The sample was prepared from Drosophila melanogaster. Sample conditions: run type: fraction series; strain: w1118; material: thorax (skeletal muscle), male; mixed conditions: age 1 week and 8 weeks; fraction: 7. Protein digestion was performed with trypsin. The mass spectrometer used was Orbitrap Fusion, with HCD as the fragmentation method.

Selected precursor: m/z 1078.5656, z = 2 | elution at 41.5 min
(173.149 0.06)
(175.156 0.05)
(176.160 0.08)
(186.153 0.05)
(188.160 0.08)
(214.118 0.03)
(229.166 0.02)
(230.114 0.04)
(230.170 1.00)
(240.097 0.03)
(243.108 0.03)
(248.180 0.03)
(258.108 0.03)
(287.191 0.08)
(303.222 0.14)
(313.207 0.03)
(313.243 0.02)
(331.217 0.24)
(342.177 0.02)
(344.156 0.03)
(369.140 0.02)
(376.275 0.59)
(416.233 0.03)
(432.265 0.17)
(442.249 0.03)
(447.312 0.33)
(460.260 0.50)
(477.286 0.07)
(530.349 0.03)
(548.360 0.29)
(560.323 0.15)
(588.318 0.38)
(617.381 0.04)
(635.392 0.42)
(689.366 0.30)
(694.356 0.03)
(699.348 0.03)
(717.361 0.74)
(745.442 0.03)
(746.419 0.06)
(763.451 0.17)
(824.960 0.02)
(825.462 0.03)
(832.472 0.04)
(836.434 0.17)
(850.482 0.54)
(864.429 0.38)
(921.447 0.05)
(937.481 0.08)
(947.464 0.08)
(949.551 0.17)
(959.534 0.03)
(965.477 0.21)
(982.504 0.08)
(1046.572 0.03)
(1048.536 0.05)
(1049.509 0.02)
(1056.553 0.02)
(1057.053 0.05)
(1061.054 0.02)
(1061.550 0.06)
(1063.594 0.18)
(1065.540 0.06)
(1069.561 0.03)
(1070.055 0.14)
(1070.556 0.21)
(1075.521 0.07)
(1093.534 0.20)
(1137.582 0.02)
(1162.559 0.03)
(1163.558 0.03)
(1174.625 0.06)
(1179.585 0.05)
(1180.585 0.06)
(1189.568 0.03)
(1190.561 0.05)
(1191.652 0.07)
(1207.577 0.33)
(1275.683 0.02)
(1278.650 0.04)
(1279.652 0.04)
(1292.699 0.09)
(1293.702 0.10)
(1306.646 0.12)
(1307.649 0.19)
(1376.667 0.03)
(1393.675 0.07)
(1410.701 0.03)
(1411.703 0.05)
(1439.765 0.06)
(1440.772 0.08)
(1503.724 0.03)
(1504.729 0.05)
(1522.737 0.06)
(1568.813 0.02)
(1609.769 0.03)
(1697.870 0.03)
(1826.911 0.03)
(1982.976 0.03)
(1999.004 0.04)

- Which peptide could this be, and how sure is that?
  - (tmt)-TEQEFTQNVSQSTAK(tmt) [99%]

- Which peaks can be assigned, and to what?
  214.118	int(NV)
230.114	int(TQ)
230.170	tag ion
240.097	int(EQ-H2O)
243.108	int(QN)
258.108	int(EQ)
303.222	a1
331.217	b1
342.177	int(QNV)
344.156	int(TQN)
376.275	y1
432.265	a2
442.249	b2-H2O
447.312	y2
460.260	b2
530.349	y3-H2O
548.360	y3
560.323	a3
588.318	b3
617.381	y4-H2O
635.392	y4
689.366	a4
699.348	b4-H2O
717.361	b4
745.442	y5-H2O
746.419	y5-NH3
763.451	y5
832.472	y6-H2O
836.434	a5
850.482	y6
864.429	b5
937.481	a6
947.464	b6-H2O
949.551	y7
965.477	b6
1046.572	y8-NH3
1063.594	y8
1065.540	a7
1069.561	prec-H2O 2+
1070.055	prec-NH3 2+
1070.556	prec-NH3 2+ 13C
1075.521	b7-H2O
1093.534	b7
1174.625	y9-NH3
1179.585	a8
1180.585	a8 13C
1189.568	b8-H2O
1190.561	b8-NH3
1191.652	y9
1207.577	b8
1275.683	y10-NH3
1278.650	a9
1279.652	a9 13C
1292.699	y10
1293.702	y10 13C
1306.646	b9
1307.649	b9 13C
1393.675	b10
1439.765	y11
1440.772	y11 13C
1503.724	b11-H2O
1568.813	y12